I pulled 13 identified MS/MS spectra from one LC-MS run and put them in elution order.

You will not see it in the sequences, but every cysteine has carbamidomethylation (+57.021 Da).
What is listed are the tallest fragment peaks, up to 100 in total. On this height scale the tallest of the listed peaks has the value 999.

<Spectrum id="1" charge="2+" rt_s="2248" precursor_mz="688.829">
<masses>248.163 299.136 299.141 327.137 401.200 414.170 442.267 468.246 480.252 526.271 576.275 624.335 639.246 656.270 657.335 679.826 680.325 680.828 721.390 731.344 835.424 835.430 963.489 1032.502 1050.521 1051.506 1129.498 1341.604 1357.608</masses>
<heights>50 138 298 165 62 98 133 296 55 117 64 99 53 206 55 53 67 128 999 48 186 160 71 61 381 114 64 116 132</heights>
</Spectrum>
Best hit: YYSQNPGVGYTK
Probability correct: 99%
Not ruled out: -
Marked peaks: [(248.16, "y2"), (299.14, "a2"), (327.14, "b2"), (414.17, "b3"), (468.25, "y4"), (624.34, "y6"), (639.25, "b5-NH3"), (656.27, "b5"), (679.83, "precursor-H2O++"), (680.33, "precursor-NH3++"), (721.39, "y7"), (835.43, "y8"), (963.49, "y9"), (1032.50, "y10-H2O"), (1050.52, "y10"), (1129.50, "b10")]

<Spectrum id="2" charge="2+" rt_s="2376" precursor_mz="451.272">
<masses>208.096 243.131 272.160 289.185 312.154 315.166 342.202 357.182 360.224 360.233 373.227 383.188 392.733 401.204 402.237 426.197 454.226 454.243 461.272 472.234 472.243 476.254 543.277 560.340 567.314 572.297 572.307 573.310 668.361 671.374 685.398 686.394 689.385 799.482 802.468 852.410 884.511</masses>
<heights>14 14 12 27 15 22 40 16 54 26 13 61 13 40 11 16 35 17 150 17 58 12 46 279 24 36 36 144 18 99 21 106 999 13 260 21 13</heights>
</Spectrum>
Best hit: VLEVTAAAK
Probability correct: 99%
Not ruled out: -
Marked peaks: [(272.16, "y3-NH3"), (289.19, "y3"), (315.17, "int(TAAA)"), (342.20, "b3"), (360.22, "y4"), (392.73, "y8-H2O++"), (401.20, "int(EVTA)"), (461.27, "y5"), (560.34, "y6"), (671.37, "y7-H2O"), (689.39, "y7"), (802.47, "y8")]

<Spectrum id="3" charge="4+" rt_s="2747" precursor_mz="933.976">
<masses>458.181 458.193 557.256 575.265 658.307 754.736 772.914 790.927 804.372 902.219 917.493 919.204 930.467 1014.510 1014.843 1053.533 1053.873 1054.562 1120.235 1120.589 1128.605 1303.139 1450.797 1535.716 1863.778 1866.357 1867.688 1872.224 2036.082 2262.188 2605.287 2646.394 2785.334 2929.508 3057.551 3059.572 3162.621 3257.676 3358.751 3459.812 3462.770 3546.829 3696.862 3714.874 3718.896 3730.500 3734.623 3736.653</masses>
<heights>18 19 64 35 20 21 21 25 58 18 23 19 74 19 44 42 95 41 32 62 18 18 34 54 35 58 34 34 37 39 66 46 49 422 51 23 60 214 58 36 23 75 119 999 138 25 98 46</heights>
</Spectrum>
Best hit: EGSTTVTQPADQQKPEAQKEEPPKPGSTLEQLQR
Probability correct: 90%
Not ruled out: -
Marked peaks: [(458.19, "b5-H2O"), (557.26, "b6-H2O"), (575.27, "b6"), (658.31, "b7-H2O"), (754.74, "y20+++"), (804.37, "b8"), (1014.51, "y9-NH3"), (1053.53, "y28+++"), (1053.87, "y28+++ 13C"), (1120.24, "y30+++"), (1128.61, "y10"), (1303.14, "b24++"), (1450.80, "y13"), (2036.08, "y18"), (2262.19, "y20"), (2605.29, "b24"), (2646.39, "y23"), (2929.51, "y26"), (3057.55, "y27"), (3257.68, "y29"), (3358.75, "y30"), (3459.81, "y31"), (3546.83, "y32")]

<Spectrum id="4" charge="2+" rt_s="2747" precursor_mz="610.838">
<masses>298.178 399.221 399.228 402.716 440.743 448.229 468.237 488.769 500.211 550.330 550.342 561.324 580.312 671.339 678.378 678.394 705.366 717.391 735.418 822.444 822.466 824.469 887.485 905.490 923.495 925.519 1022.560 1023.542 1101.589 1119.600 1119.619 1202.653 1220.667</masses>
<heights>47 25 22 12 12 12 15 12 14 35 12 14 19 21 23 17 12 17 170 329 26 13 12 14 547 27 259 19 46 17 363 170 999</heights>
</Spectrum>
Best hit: TPVTSGQYIVR
Probability correct: 99%
Not ruled out: -
Marked peaks: [(298.18, "b3"), (399.22, "b4"), (402.72, "y7-H2O++"), (468.24, "b5-H2O"), (550.33, "y4"), (671.34, "b7"), (678.39, "y5"), (735.42, "y6"), (822.44, "y7"), (905.49, "y8-H2O"), (923.50, "y8"), (1022.56, "y9"), (1101.59, "y10-H2O"), (1119.62, "y10"), (1220.67, "precursor")]

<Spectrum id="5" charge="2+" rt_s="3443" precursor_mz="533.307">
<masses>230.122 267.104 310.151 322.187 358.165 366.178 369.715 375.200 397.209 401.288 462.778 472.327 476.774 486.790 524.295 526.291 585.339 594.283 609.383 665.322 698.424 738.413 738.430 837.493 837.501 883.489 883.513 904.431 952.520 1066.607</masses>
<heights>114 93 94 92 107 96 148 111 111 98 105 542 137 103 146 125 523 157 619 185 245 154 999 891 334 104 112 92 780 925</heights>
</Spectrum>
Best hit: LDVEHALLR
Probability correct: 99%
Not ruled out: -
Marked peaks: [(322.19, "int(HAL)"), (366.18, "int(VEH)"), (369.72, "y6++"), (401.29, "y3"), (472.33, "y4"), (524.30, "precursor-H2O++"), (594.28, "b5"), (609.38, "y5"), (665.32, "b6"), (738.43, "y6"), (837.49, "y7"), (952.52, "y8")]

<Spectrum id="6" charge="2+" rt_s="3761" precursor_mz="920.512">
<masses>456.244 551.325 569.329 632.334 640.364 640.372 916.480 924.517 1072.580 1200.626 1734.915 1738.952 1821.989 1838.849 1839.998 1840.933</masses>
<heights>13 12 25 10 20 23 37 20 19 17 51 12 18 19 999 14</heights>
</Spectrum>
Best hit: TPIGSIAGAGVGGVAGSAVGGGK
Probability correct: 90%
Not ruled out: -
Marked peaks: [(456.24, "b5"), (551.33, "b6-H2O"), (569.33, "b6"), (632.33, "y8"), (640.36, "b7"), (916.48, "y12"), (924.52, "b11"), (1072.58, "y14"), (1200.63, "y16"), (1738.95, "y22"), (1840.00, "precursor")]

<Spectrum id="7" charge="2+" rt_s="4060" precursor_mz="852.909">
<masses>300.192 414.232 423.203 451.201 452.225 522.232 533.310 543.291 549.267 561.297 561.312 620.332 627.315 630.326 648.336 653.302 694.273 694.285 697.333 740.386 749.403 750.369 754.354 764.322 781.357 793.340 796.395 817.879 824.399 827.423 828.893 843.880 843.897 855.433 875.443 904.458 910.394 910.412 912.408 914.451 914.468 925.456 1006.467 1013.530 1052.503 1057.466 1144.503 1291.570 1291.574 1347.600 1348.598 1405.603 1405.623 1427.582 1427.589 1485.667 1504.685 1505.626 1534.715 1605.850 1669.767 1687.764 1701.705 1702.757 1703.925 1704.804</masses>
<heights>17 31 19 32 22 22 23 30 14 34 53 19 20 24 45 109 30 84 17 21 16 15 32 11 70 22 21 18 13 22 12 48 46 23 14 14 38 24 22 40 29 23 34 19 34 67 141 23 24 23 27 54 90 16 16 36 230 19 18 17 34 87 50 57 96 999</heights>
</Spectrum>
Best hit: SLVGGFSFEQSNYNR
Probability correct: 99%
Not ruled out: -
Marked peaks: [(300.19, "b3"), (414.23, "b5"), (452.23, "y3"), (533.31, "a6"), (543.29, "b6-H2O"), (561.30, "b6"), (630.33, "b7-H2O"), (648.34, "b7"), (653.30, "y5"), (764.32, "y6-NH3"), (781.36, "y6"), (843.90, "precursor-H2O++"), (910.39, "y7"), (1052.50, "b10"), (1057.47, "y8"), (1144.50, "y9"), (1291.57, "y10"), (1348.60, "y11"), (1405.60, "y12"), (1504.69, "y13"), (1704.80, "precursor")]

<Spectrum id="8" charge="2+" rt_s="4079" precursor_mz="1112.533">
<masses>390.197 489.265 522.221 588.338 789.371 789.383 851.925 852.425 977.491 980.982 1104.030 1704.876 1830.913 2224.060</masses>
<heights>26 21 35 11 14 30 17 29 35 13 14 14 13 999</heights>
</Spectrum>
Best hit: YTEQPGIWNGTPYEVVQDK
Probability correct: 90%
Not ruled out: -
Marked peaks: [(390.20, "y3"), (489.27, "y4"), (522.22, "b4"), (588.34, "y5"), (789.38, "b7"), (851.93, "y15++"), (852.43, "y15++ 13C"), (977.49, "y8"), (1104.03, "precursor-NH3++"), (1830.91, "y16"), (2224.06, "precursor")]

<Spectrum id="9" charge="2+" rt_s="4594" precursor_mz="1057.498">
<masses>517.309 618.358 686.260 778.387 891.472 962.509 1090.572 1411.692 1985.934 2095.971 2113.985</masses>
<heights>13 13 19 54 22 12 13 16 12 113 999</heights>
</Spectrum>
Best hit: QSDDSGISSFQALCTSLAAR
Probability correct: 90%
Not ruled out: -
Marked peaks: [(517.31, "y5"), (618.36, "y6"), (686.26, "b7-NH3"), (778.39, "y7"), (891.47, "y8"), (962.51, "y9"), (1090.57, "y10"), (1411.69, "y13"), (1985.93, "y19"), (2113.99, "precursor")]

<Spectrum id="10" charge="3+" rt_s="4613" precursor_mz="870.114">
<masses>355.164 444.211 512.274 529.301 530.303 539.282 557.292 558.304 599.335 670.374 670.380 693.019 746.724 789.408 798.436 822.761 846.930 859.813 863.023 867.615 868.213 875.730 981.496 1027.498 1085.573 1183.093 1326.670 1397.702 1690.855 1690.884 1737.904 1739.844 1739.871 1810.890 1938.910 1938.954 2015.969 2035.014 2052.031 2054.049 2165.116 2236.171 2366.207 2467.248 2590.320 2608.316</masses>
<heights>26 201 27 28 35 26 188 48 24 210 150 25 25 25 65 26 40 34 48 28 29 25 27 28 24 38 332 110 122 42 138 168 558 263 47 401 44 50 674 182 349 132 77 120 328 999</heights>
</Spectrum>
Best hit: AATEAILQANDIAPGHYPITWEAR
Probability correct: 90%
Not ruled out: -
Marked peaks: [(355.16, "b4-H2O"), (444.21, "b5"), (529.30, "a6"), (539.28, "b6-H2O"), (557.29, "b6"), (670.38, "b7"), (798.44, "b8"), (1183.09, "y21++"), (1326.67, "y11"), (1397.70, "y12"), (1739.84, "y15"), (1810.89, "y16"), (1938.95, "y17"), (2035.01, "y18-NH3"), (2052.03, "y18"), (2165.12, "y19"), (2236.17, "y20"), (2608.32, "precursor")]

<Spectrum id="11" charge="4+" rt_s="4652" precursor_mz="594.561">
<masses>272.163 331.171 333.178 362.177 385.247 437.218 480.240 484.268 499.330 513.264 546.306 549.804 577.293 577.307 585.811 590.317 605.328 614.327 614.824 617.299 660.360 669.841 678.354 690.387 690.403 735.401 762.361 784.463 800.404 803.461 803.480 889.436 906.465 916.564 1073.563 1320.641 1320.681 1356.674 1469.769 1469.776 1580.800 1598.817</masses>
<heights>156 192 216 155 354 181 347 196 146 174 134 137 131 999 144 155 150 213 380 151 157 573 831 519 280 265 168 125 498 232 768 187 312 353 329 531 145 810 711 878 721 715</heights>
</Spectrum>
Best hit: QLHLADVELEGPHTELLFGEK
Probability correct: 90%
Not ruled out: -
Marked peaks: [(331.17, "b6-NH3++"), (333.18, "y3"), (362.18, "b3-NH3"), (480.24, "y4"), (546.31, "b5-NH3"), (577.29, "y10-NH3++"), (585.81, "y10++"), (605.33, "y11-H2O++"), (614.33, "y11++"), (669.84, "y12-H2O++"), (678.35, "b6"), (889.44, "b8-NH3"), (906.47, "b8"), (1073.56, "y9"), (1356.67, "y12"), (1469.77, "y13"), (1580.80, "y14-H2O"), (1598.82, "y14")]
Likely co-fragmented peptide: TGLLIIPAAYR, charge 2, m/z 594.36; its peaks: b3 272.16, b4 385.25, y5 577.31, y7 803.48, y8 916.56

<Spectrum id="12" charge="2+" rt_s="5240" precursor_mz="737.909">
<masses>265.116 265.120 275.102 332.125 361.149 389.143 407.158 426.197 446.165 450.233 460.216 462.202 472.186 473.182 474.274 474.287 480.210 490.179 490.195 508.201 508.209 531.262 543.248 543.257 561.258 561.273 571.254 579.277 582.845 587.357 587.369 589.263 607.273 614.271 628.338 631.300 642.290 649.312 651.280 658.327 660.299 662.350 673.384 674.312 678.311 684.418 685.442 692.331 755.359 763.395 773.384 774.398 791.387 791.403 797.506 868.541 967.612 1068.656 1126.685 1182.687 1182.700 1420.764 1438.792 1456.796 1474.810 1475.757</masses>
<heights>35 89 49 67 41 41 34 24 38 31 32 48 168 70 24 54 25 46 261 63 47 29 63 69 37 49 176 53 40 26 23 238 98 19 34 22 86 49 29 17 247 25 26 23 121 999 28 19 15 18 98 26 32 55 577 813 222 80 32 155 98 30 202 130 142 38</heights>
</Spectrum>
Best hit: EYGGTVALPIWIR
Probability correct: 99%
Not ruled out: -
Marked peaks: [(265.12, "a2"), (275.10, "b2-H2O"), (332.13, "b3-H2O"), (389.14, "b4-H2O"), (407.16, "b4"), (474.29, "y3"), (480.21, "a5"), (490.20, "b5-H2O"), (508.20, "b5"), (579.28, "a6"), (582.85, "y11-H2O++"), (587.37, "y4"), (589.26, "b6-H2O"), (607.27, "b6"), (660.30, "b7-H2O"), (673.38, "y12++"), (678.31, "b7"), (684.42, "y5"), (763.40, "a8"), (773.38, "b8-H2O"), (791.39, "b8"), (797.51, "y6"), (868.54, "y7"), (967.61, "y8"), (1068.66, "y9"), (1182.70, "y11"), (1474.81, "precursor")]

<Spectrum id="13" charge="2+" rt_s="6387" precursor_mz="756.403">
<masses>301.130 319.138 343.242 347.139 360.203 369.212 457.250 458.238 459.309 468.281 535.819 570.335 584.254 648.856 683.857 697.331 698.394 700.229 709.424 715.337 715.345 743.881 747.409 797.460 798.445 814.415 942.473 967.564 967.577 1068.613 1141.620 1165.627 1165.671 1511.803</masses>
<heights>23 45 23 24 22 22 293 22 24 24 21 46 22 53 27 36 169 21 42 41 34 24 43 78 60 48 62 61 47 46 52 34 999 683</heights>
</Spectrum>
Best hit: AGSMPTGLVQIPNAR
Probability correct: 99%
Not ruled out: -
Marked peaks: [(347.14, "b4"), (360.20, "y3"), (369.21, "int(PTGL)"), (457.25, "y4"), (468.28, "int(PTGLV)"), (570.34, "y5"), (584.25, "b7-H2O"), (648.86, "y12++"), (683.86, "y13-NH3++"), (697.33, "b8-H2O"), (698.39, "y6"), (715.35, "b8"), (747.41, "precursor-H2O++"), (797.46, "y7"), (814.42, "b9"), (942.47, "b10"), (967.56, "y9"), (1068.61, "y10"), (1165.67, "y11"), (1511.80, "precursor")]

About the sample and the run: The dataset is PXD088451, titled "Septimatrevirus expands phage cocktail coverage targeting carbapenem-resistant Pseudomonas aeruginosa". Enzymatic digestion was performed using trypsin. The experiment used timsTOF HT as its mass spectrometer.